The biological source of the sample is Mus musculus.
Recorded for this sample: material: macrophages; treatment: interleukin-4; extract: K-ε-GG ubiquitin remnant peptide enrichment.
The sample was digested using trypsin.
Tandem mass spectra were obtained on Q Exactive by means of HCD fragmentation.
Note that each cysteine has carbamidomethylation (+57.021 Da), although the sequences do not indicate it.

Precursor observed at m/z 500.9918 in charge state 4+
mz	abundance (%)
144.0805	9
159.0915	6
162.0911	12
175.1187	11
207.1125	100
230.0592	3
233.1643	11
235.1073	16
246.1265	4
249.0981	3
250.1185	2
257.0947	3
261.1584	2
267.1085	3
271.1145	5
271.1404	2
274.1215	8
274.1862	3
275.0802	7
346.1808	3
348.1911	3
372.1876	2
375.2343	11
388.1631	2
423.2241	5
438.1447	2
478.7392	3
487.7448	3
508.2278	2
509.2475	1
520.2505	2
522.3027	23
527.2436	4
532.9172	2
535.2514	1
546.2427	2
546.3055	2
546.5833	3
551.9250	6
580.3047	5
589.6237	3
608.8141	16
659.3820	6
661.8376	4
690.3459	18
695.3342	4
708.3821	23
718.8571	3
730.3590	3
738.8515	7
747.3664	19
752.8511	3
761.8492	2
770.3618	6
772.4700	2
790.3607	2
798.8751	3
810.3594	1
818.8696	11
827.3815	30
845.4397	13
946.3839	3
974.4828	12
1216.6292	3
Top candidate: SFICNYK(gg)EHWFTVR (confident, 99%)
Modified residues: a diglycine remnant of ubiquitin on K7
Formula: C92H129N25O24S
Theoretical neutral mass: 1999.9363 Da
Error: +0.9 ppm
Matched intensity: 80%
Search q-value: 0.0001
Source protein: Ataxin-3 (Atxn3, Q9CVD2)
Taxon: Mus musculus
Measured neutral mass: 1999.938 Da
Residues the ladder does not order: S1-F2
Peak annotations:
159.0915	W immonium
175.1187	y1
207.1125	a2
233.1643	internal FI-28
235.1073	b2
246.1265	internal IC-28
249.0981	internal EH-18
261.1584	internal FI
267.1085	internal EH
274.1215	internal IC
274.1862	y2
275.0802	internal CN
346.1808	y5-17^2+
348.1911	b3
372.1876	internal K(gg)E
375.2343	y3
388.1631	internal ICN
423.2241	y6^2+
438.1447	internal CNY
478.7392	y7-18^2+
487.7448	y7^2+
509.2475	internal K(gg)EH
520.2505	internal NYK(gg)
522.3027	y4
535.2514	internal YK(gg)E
551.9250	y11^3+
589.6237	y12^3+
608.8141	y8^2+
690.3459	y9^2+
708.3821	y5
738.8515	y10-17^2+
747.3664	y10^2+
818.8696	y11-17^2+
827.3815	y11^2+
845.4397	y6
974.4828	y7
1216.6292	y8